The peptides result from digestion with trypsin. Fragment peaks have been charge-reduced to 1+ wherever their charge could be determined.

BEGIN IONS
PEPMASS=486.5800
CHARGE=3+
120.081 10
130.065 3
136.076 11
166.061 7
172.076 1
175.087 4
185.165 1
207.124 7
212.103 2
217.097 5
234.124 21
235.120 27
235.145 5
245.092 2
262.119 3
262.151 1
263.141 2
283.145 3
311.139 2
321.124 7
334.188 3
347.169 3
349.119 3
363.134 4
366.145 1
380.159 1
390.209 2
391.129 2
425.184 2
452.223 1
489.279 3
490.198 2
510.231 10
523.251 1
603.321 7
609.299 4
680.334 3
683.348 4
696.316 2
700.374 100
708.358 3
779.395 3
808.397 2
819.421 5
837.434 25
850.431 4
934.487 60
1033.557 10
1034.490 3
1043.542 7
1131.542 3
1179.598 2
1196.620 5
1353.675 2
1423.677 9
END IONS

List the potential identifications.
{"NFYVPHPNVQSR": "99%"}

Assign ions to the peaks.
y2 = 262.15, y3 = 390.21, y4 = 489.28, y5 = 603.32, y6 = 700.37, y7 = 837.43, y8 = 934.49, y9 = 1033.56, y10 = 1196.62, b2 = 262.12, b3 = 425.18, y6-NH3 = 683.35, y7-H2O = 819.42, y10-NH3 = 1179.60, b2-NH3 = 245.09, a2 = 234.12, internal-PH-CO = 207.12, internal-PN = 212.10, internal-PH = 235.12, internal-YV-CO = 235.15, internal-YV = 263.14, internal-FY-CO = 283.15, internal-FY = 311.14, internal-VPH = 334.19, immonium F = 120.08, immonium Y = 136.08

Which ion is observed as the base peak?
The peak at m/z 700.374 is assigned to y6, which represents the last 6 residues (PNVQSR), charge 1+.